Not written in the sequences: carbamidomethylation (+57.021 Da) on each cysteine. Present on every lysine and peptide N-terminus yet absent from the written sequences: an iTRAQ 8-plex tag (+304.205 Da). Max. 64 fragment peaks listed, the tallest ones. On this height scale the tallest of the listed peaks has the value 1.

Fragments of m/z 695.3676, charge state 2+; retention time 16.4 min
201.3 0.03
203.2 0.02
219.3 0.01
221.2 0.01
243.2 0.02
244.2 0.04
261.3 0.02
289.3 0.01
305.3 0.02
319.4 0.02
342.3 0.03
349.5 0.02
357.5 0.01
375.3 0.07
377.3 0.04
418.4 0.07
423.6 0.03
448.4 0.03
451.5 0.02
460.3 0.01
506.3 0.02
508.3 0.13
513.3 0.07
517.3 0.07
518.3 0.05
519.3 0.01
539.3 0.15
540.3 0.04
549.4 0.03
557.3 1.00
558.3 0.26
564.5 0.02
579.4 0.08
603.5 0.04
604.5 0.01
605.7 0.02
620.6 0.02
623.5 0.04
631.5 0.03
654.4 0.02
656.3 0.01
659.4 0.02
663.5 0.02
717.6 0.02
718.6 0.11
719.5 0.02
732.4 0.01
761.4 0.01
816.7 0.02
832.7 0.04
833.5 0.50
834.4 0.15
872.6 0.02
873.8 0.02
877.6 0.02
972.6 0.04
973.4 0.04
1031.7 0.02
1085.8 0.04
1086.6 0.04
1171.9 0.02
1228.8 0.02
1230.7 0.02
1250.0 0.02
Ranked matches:
#1 LGQDDPTPSR [very high, 99%]
Modifications: only the fixed ones
Molecular formula: C51[13C]7H96N17[15N]O21
Backbone bonds with an ion: 6 of 9
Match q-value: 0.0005
Protein match: Ribonuclease 3 (Drosha, E9PTR3)
Location: 951-960
Residues the ladder does not order: G2-Q3, P8-R10
What each peak is: 557.3: y5, 833.5: b5, 558.3: y5 isotope, 539.3: y5-H2O, 834.4: b5 isotope, 718.6: b4, 418.4: b1, 244.2: y2-H2O, 972.6: y9, 603.5: b3, 342.3: y3-NH3, 1031.7: b7, 654.4: y6-H2O, 719.5: b4 isotope, 604.5: b3 isotope, 460.3: y4

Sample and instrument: The sample derives from Rattus rattus. Sample conditions: material: INS-1E insulinoma cells; strain: INS-1E. The enzyme used for digestion was trypsin. Instrument: LTQ Orbitrap Velos, CID. Expect fragment mass errors of up to 0.5 m/z.